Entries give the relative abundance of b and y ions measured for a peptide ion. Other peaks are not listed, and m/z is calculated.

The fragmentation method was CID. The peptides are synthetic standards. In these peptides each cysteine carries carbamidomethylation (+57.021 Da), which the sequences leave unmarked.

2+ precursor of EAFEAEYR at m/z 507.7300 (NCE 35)
538.262;999 <y4>
338.182;676 <y2>
467.225;582 <y3>
407.690;359 <y6^2>
667.305;338 <y5>
348.155;174 <b3>
814.373;156 <y6>
175.119;91 <y1>
477.198;72 <b4>
201.087;46 <b2>
677.278;33 <b6>
548.235;25 <b5>
840.341;13 <b7>
443.209;6 <y7^2>
334.156;4 <y5^2>
885.410;3 <y7>

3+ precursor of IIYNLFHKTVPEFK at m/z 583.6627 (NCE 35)
761.906;999 <y12^2>
728.403;280 <b12^2>
294.181;118 <y2>
520.277;105 <y4>
818.448;93 <y13^2>
227.175;77 <b2>
615.356;77 <b10^2>
566.811;71 <y9^2>
565.821;68 <b9^2>
720.393;50 <y6>
680.375;44 <y11^2>
493.277;22 <y8^2>
623.353;22 <y10^2>
1229.704;20 <b10>
619.345;19 <y5>
515.298;17 <b8^2>
801.938;13 <b13^2>
617.366;13 <b5>
504.282;12 <b4>
424.747;11 <y7^2>
985.547;11 <y8>
764.434;10 <b6>
901.493;10 <b7>
848.488;9 <y7>
390.239;6 <b3>
451.250;4 <b7^2>
260.642;3 <y4^2>
423.224;3 <y3>
1029.588;3 <b8>
310.176;2 <y5^2>
1132.615;2 <y9>
212.116;1 <y3^2>
1130.636;1 <b9>
1245.699;1 <y10>
1359.742;1 <y11>
1455.799;1 <b12>

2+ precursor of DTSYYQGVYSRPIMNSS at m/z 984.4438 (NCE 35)
931.923;999 <b16^2>
1054.499;860 <y9>
1320.585;815 <b11>
926.930;566 <y16^2>
914.389;506 <b8>
648.302;462 <y6>
888.406;441 <b15^2>
1210.589;369 <y11>
891.435;368 <y8>
804.403;246 <y7>
1530.722;227 <b13>
1338.647;192 <y12>
1077.452;166 <b9>
630.241;157 <b5>
1164.484;145 <b10>
1661.763;142 <b14>
876.406;138 <y15^2>
831.385;119 <b14^2>
758.299;115 <b6>
815.321;113 <b7>
1501.710;107 <y13>
1153.567;79 <y10>
438.165;74 <y4>
467.177;55 <b4>
751.359;54 <y13^2>
765.865;54 <b13^2>
551.249;39 <y5>
669.827;35 <y12^2>
832.891;28 <y14^2>
1417.638;26 <b12>
709.323;23 <b12^2>
446.221;14 <y8^2>
577.287;13 <y10^2>
1664.774;11 <y14>
307.125;11 <y3>
1751.806;6 <y15>
1775.806;4 <b15>
304.114;4 <b3>